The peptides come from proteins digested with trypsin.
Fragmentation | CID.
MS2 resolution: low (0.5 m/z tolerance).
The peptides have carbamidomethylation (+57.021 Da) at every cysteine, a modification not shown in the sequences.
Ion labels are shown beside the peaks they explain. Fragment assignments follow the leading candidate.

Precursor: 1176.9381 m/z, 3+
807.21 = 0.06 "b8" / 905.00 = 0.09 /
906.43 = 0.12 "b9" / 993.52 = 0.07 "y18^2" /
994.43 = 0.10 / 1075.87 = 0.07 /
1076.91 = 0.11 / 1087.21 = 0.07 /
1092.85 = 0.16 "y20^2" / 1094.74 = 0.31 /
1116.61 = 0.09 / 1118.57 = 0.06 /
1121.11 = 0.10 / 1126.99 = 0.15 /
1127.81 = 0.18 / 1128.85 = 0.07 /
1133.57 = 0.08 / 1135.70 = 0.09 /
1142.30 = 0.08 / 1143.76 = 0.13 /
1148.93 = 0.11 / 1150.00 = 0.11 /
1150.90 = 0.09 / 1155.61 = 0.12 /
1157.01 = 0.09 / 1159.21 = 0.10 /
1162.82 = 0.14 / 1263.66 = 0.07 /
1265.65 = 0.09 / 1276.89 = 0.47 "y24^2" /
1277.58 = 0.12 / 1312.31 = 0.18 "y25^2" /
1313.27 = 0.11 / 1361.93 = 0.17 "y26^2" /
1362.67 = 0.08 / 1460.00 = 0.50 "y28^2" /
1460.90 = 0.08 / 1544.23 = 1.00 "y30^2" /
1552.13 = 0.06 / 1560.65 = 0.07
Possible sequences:
* [+42.0106]-AEEAPAPVVAPAEAPTPVLGEPMDLMTALQLVMK (0.60)